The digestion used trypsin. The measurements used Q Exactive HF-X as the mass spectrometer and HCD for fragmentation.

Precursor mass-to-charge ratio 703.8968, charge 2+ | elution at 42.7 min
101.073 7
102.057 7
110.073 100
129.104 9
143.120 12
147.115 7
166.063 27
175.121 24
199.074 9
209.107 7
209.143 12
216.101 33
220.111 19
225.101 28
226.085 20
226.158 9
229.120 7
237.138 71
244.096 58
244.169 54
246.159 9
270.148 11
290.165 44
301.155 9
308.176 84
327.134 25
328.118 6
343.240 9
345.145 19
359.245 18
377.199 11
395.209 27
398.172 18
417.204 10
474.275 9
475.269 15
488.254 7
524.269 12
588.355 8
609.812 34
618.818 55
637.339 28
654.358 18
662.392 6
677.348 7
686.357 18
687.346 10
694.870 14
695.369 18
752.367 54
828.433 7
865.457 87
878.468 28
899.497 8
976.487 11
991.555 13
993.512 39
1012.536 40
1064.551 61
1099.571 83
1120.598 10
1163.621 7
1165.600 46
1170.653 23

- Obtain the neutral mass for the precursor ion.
  Multiplying (m/z − 1.00728) by 2 gives a neutral mass of 1405.779 Da.

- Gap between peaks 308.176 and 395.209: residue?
  The spacing of 87.033 matches serine (S), whose residue mass is 87.032.

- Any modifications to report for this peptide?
  No.

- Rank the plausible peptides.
  VHASLAQELDVPK - very strong

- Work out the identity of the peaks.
  y1 = 147.115 | y2 = 244.169 | y3 = 343.240 | y8 = 899.497 | y11 = 1170.653 | y12^2 = 654.358 | b2 = 237.138 | b3 = 308.176 | b4 = 395.209 | b9^2 = 475.269 | b10 = 1064.551 | b11 = 1163.621 | y1-H2O = 129.104 | y2-H2O = 226.158 | b4-H2O = 377.199 | b10-NH3^2 = 524.269 | a2 = 209.143 | imm(Q) = 101.073 | imm(E) = 102.057 | imm(H) = 110.073
Probable co-eluting peptide: TSVEISETTTLAR (2+), giving y1 = 175.121 | y2 = 246.159 | y3 = 359.245 | b4 = 417.204 | y6 = 662.392 | y8 = 878.468 | y9 = 991.555 | y10 = 1120.598